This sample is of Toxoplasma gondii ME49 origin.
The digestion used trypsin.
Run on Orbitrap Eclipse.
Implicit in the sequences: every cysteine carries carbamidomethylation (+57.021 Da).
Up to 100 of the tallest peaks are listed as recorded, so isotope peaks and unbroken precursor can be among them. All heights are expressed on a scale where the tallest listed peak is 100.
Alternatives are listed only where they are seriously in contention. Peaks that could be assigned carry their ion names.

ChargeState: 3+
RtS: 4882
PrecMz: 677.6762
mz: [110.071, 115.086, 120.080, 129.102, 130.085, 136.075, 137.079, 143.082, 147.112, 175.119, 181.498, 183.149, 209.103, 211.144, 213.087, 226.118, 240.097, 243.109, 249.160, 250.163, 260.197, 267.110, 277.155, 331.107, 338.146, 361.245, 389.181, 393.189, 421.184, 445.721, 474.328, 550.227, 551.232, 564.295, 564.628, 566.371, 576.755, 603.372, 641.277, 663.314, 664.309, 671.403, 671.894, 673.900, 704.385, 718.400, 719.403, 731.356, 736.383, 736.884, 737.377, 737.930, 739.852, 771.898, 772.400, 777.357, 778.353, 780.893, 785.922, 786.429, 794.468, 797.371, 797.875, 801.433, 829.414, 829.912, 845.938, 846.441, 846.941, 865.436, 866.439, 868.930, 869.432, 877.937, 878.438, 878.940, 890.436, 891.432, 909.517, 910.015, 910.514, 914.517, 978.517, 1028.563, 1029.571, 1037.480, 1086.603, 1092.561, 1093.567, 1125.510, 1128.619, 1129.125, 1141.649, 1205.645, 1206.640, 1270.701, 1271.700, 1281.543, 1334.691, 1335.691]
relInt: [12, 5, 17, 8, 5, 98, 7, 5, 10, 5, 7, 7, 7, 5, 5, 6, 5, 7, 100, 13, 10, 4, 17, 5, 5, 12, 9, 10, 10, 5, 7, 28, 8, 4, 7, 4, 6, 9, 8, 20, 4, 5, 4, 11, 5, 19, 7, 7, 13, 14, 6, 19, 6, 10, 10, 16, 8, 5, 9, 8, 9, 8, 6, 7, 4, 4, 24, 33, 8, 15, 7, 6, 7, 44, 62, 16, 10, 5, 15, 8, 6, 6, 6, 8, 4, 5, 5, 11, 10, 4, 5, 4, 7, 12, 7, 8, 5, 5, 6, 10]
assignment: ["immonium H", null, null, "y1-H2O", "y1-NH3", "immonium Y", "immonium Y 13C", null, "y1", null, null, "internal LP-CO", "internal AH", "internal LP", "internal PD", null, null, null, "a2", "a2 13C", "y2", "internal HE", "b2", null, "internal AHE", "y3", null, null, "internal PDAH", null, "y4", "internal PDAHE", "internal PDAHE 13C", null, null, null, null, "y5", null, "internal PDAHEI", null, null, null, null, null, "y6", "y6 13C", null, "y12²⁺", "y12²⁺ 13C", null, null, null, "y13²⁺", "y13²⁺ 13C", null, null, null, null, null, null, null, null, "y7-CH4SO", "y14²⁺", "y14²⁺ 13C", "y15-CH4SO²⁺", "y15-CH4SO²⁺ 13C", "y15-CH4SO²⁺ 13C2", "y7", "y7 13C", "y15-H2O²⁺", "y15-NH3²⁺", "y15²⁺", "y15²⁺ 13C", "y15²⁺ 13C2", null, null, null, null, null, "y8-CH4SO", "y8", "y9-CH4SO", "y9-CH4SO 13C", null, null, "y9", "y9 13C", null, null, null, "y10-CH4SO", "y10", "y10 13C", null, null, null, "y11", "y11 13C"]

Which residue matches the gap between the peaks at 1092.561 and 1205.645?
It works out to 113.084, which fits leucine or isoleucine (L/I) (residue mass 113.084).

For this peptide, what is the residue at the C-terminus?
K (lysine).

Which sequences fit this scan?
{"YLPDAHEINLM(ox)DELTLK": "99%"}

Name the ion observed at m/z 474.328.
The peak at m/z 474.328 is y4: the last 4 residues (LTLK), charge 1+.

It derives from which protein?
RNA helicase (DDX6, A0A125YUU4), residues 296 to 312.

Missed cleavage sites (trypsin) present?
No site was missed.

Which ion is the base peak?
For m/z 249.160, the assignment is a2: the first 2 residues (YL), charge 1+, minus CO.